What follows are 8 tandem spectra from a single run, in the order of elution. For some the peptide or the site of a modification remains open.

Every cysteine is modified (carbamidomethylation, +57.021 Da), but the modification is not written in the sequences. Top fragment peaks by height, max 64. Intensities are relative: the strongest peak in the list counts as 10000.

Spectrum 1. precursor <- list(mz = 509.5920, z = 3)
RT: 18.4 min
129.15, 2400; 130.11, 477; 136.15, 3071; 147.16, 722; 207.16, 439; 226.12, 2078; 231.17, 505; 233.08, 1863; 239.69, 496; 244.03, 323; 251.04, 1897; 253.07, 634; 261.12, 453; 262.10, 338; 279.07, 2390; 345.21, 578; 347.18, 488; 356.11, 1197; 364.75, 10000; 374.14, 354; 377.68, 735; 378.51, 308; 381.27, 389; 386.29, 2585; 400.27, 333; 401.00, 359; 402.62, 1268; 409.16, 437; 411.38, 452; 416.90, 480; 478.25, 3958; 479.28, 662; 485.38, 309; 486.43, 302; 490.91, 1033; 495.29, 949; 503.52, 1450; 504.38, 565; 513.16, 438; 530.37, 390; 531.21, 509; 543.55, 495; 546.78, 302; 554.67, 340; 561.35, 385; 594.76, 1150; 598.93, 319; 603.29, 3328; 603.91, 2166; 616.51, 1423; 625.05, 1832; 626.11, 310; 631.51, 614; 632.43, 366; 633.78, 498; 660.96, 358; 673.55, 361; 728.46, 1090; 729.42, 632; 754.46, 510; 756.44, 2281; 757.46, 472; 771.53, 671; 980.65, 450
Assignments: -
Sequence: no reliable match

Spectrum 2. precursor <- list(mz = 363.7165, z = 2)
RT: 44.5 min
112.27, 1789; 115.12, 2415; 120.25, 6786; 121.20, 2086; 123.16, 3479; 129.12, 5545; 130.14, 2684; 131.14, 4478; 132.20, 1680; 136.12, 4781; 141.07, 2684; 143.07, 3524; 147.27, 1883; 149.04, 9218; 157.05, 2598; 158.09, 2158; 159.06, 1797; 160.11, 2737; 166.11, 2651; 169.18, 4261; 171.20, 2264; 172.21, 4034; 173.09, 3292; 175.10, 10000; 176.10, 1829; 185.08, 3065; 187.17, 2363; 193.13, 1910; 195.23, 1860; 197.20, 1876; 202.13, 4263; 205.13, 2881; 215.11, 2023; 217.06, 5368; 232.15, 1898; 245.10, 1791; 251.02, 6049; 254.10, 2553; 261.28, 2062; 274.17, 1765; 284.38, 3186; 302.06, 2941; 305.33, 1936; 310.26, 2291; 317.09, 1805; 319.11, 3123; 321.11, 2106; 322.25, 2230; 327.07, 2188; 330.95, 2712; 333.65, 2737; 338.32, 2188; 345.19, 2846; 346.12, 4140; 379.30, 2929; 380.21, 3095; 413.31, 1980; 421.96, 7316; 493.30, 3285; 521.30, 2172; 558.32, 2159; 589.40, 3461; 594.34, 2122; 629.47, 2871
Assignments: -
Sequence: no reliable match

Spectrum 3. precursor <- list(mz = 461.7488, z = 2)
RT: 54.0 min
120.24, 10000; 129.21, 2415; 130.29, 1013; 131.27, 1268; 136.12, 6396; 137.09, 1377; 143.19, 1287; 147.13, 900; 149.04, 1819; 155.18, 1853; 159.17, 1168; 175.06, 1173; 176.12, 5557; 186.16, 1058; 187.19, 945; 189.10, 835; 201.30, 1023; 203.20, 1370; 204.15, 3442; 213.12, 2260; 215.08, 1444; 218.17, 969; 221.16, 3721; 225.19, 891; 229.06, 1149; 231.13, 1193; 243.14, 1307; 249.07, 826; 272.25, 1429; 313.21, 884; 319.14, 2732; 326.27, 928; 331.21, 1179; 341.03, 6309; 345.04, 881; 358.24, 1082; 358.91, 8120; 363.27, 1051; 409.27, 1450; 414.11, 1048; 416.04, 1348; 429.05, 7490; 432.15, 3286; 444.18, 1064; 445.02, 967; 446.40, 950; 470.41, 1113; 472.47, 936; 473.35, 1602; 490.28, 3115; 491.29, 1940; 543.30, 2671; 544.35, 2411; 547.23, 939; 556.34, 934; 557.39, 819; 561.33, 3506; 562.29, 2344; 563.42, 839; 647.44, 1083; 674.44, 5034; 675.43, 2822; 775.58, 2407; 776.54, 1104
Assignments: 147.13 = y1, 186.16 = y2-H2O, 204.15 = y2, 221.16 = a2, 231.13 = b2-H2O, 249.07 = b2, 319.14 = y3, 432.15 = y4, 543.30 = y5-H2O, 561.33 = y5, 674.44 = y6, 675.43 = y6 isotope, 775.58 = y7, 776.54 = y7 isotope
Sequence: FTLEIDGK (confidence 99%)
Formula: C42H67N9O14; Explained intensity: 25%; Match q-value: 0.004; Stretches of unproven order: none

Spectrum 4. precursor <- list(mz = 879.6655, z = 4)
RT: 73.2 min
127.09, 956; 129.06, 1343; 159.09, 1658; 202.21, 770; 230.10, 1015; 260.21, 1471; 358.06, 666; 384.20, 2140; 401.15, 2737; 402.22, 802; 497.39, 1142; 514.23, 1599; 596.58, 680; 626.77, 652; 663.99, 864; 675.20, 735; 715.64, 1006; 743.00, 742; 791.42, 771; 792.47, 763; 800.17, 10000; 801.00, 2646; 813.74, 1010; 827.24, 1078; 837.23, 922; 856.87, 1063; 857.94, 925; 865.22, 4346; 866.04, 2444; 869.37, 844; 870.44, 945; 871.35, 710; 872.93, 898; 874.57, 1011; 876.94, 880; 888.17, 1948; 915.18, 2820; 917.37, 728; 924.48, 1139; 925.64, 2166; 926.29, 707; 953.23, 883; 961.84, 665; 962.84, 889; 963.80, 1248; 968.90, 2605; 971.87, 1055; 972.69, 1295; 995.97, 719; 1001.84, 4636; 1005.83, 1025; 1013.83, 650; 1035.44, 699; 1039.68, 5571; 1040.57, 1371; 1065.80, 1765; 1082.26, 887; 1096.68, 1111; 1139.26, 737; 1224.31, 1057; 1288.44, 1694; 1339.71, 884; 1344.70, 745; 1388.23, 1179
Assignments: -
Sequence: no confident match

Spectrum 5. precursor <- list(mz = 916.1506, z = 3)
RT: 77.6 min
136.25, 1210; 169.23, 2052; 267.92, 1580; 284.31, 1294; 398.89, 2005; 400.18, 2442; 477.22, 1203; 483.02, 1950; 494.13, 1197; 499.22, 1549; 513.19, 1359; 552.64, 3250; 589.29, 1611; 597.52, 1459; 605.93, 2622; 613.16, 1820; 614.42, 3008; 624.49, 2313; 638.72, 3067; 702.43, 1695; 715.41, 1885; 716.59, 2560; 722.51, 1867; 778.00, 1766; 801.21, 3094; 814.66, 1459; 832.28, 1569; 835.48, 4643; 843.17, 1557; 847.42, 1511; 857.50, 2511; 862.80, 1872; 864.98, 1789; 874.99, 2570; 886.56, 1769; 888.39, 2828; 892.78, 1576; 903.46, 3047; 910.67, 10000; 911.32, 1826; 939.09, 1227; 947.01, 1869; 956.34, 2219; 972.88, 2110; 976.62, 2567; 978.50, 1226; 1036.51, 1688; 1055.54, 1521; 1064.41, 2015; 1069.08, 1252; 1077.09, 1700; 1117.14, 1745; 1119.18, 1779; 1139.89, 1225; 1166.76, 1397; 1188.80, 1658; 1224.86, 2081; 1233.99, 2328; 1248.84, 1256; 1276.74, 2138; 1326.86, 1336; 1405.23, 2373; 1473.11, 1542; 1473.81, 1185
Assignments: -
Sequence: unidentified

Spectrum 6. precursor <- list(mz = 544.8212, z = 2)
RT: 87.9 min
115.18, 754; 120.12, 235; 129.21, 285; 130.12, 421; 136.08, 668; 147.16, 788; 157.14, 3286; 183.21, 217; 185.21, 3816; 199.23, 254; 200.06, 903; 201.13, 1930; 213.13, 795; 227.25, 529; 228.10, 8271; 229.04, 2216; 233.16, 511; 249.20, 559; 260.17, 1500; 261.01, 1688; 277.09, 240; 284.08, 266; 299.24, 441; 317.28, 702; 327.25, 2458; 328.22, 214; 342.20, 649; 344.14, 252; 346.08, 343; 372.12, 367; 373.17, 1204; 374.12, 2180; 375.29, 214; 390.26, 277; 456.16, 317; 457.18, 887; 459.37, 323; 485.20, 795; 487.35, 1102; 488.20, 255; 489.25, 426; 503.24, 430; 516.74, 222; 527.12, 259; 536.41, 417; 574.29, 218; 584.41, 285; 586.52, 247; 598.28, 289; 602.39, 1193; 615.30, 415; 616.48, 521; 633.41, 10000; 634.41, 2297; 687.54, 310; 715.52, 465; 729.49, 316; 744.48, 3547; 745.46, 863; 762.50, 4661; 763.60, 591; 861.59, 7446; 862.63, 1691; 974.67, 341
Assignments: -
Sequence: none found

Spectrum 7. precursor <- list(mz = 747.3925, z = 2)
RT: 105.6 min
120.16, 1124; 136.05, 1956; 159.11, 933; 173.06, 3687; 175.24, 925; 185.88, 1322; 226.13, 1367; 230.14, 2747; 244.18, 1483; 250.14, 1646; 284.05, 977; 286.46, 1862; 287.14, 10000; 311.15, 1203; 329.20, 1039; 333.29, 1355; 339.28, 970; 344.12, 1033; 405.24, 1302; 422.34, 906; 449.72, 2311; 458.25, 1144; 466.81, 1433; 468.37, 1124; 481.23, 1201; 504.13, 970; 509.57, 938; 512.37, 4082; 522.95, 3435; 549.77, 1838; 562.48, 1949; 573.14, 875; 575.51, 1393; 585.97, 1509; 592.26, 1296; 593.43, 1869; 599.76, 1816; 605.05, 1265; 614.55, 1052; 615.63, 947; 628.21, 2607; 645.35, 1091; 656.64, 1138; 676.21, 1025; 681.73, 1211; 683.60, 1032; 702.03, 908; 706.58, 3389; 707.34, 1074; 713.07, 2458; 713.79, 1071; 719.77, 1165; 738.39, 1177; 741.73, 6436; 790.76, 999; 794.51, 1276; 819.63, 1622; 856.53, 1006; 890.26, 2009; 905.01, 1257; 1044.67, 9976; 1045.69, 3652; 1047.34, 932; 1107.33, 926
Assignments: -
Sequence: unassigned

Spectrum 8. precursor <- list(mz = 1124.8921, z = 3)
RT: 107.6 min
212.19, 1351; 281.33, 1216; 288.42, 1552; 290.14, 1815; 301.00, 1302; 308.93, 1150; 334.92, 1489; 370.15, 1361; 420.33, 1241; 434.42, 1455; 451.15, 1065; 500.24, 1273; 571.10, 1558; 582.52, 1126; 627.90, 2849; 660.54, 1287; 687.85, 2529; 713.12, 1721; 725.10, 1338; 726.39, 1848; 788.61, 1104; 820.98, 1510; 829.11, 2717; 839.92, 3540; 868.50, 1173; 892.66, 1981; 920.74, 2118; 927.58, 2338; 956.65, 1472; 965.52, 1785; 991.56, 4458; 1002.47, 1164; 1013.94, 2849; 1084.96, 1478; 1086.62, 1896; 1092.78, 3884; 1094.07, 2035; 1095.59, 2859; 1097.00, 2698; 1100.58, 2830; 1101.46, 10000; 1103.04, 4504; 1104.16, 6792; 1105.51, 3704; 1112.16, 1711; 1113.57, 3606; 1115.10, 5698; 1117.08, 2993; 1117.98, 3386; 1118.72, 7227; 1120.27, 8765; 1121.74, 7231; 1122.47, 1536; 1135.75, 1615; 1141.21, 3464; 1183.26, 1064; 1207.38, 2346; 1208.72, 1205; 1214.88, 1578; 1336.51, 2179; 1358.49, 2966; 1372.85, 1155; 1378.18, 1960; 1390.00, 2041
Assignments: -
Sequence: unknown

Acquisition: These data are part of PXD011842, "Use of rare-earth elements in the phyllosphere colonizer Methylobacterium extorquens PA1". The sample was taken from Methylorubrum extorquens PA1. Recorded for this sample: strain: PA1; material: bacterial cells. Digest: trypsin. Instrument and fragmentation method: Orbitrap Fusion, HCD. Expect fragment mass errors of up to 0.5 m/z.